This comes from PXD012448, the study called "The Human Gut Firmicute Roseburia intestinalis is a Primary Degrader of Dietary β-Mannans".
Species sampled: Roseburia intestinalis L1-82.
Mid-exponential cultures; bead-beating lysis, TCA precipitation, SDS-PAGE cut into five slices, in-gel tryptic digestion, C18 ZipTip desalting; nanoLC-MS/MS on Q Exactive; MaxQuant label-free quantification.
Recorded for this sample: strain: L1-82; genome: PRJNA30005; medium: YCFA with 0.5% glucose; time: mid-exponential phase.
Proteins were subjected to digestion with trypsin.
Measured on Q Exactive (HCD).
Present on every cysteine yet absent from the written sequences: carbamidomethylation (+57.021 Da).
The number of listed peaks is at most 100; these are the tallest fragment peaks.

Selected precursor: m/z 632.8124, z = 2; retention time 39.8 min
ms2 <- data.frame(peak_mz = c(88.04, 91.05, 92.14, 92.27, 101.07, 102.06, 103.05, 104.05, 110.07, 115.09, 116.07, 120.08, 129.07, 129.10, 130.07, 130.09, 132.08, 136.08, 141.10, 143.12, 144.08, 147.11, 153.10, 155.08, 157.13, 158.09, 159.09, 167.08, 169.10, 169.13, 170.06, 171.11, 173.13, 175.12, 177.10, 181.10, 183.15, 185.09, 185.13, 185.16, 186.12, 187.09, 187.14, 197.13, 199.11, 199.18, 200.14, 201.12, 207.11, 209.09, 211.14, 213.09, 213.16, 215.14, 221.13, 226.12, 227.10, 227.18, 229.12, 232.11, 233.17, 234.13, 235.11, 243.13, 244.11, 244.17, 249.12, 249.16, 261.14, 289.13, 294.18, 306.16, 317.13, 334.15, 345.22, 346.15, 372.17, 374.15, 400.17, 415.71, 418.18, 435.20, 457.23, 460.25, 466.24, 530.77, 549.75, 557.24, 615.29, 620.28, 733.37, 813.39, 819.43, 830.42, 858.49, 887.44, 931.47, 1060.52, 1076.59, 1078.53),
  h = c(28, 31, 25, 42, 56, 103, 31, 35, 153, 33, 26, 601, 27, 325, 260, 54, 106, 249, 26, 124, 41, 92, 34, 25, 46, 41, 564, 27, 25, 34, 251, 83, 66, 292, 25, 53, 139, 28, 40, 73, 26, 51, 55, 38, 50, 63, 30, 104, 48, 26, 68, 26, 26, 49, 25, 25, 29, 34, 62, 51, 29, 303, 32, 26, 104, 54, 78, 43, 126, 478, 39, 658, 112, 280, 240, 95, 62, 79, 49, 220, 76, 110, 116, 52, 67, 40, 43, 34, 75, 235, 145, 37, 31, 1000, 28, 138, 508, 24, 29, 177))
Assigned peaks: 175.12 -> y1; 345.22 -> y3; 460.25 -> y4; 620.28 -> y5; 733.37 -> y6; 830.42 -> y7; 415.71 -> y7(2+); 931.47 -> y8; 466.24 -> y8(2+); 1078.53 -> y9; 334.15 -> b2; 435.20 -> b3; 158.09 -> y1-17; 813.39 -> y7-17; 457.23 -> y8-18(2+); 1060.52 -> y9-18; 530.77 -> y9-18(2+); 306.16 -> a2; 143.12 -> AV-28 internal; 171.11 -> AV internal; 181.10 -> TP-18 internal; 183.15 -> PL-28 internal; 199.11 -> TP internal; 211.14 -> PL internal; 221.13 -> FT-28 internal; 249.12 -> FT internal; 557.24 -> PLCDA internal; 88.04 -> D immonium; 120.08 -> F immonium; 159.09 -> W immonium
Leading candidate: WFTPLCDAVR
How sure: confident, 99%
PTMs: only the fixed ones | Precursor mass error: +2.5 ppm | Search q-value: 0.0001 | From protein: Argininosuccinate synthase (argG, C7GEI5) | Position in protein: 319-328 | Protein's organism: Roseburia intestinalis | Residues the ladder does not order: A8-V9